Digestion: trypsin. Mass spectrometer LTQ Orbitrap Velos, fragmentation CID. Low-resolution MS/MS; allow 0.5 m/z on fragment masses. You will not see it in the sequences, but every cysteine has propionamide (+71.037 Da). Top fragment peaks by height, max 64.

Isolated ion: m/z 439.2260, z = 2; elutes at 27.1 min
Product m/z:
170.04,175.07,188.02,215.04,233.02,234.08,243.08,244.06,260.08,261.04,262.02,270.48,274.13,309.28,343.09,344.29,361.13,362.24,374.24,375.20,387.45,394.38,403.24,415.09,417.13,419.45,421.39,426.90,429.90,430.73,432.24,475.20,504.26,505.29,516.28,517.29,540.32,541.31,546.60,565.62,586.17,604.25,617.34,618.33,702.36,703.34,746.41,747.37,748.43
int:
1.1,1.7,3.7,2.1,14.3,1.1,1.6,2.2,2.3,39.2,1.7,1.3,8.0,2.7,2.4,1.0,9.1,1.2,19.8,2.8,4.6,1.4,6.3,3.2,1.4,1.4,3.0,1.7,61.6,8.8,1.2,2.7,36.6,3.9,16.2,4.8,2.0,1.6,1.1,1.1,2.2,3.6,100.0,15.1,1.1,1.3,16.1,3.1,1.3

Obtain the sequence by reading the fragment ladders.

Neutral mass 876.437 Da (precursor m/z 439.2260, 2+).

y series from the C-terminal end, starting value H2O + H+ (19.018):
y2 274.13: +255.11 = possibly R + V (order not shown)
y3 403.24: +129.11 = E
y4 504.26: +101.02 = T
y5 617.34: +113.08 = L/I
y6 746.41: +129.07 = E
End of the y ladder to MH+: 131.03 = M

b ions read from the N-terminal end; the starting point is a proton (1.007):
b2 261.04: +260.03 = possibly E + M, or F + L/I, or L/I + M(+15.99), or P + Y (order not shown)
b3 374.24: +113.20 = L/I
b4 475.20: +100.96 = T
b5 604.25: +129.05 = E
Interval from the last b ion to the full peptide (MH+ less H2O): 255.18 = possibly R + V (order not shown)

These steps get as far as MELTE[gap 255.11], leaving the gaps open. Read L as L or I.

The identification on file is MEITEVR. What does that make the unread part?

The gap of 255.11 is VR, calculated 255.170.
Total: 876.438 Da calculated, 876.437 Da from the precursor.

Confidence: confident
Assignments: 274.13 -> y2, 403.24 -> y3, 504.26 -> y4, 617.34 -> y5, 309.28 -> y5^2, 746.41 -> y6, 261.04 -> b2, 374.24 -> b3, 475.20 -> b4, 604.25 -> b5, 586.17 -> b5-18, 233.02 -> a2, 429.90 -> precursor-18^2, 375.20 -> b3 M+1, 505.29 -> y4 M+1, 618.33 -> y5 M+1, 747.37 -> y6 M+1